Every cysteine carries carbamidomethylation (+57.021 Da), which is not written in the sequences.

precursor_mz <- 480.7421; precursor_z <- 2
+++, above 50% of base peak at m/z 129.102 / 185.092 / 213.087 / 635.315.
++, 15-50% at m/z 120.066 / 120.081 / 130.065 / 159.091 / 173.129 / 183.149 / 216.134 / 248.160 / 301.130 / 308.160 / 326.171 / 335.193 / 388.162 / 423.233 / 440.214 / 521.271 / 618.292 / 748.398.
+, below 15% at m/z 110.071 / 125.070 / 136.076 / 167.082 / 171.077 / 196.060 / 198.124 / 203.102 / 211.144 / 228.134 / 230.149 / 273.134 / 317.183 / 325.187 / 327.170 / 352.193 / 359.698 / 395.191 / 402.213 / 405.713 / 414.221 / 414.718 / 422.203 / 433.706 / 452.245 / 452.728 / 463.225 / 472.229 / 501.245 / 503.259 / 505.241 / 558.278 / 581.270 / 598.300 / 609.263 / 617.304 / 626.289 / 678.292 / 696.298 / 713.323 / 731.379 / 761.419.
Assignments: 120.066 y1 +T | 248.160 y2 +K | 335.193 y3 +S | 521.271 y4 +W | 635.315 y5 +N | 748.398 y6 +L | 423.233 y7^2 +P | 213.087 b2 +DP | 326.171 b3 +L | 440.214 b4 +N | 626.289 b5 +W | 713.323 b6 +S | 230.149 y2-H2O | 317.183 y3-H2O | 503.259 y4-H2O | 617.304 y5-H2O | 618.292 y5-NH3 | 731.379 y6-NH3 | 414.221 y7-H2O^2 | 414.718 y7-NH3^2 | 308.160 b3-H2O | 422.203 b4-H2O | 609.263 b5-NH3 | 696.298 b6-NH3 | 185.092 a2 | 598.300 a5 | 472.229 precursor-NH3^2 | 183.149 internal PL-CO | 198.124 internal SK-H2O | 211.144 internal PL | 216.134 internal SK | 228.134 internal LN | 273.134 internal NW-CO | 301.130 internal NW | 325.187 internal PLN | 388.162 internal NWS | 402.213 internal WSK | 501.245 internal LNWS | 159.091 imm. W
Candidate: DPLNWSKT (secure)
Mods: none
Precursor error: -1.7 ppm
Cleavages seen: 7 of 7
Order not shown by the fragments: none

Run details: Recorded for this sample: run type: standard. Precursors were fragmented using HCD. Origin: chemical peptide synthesis.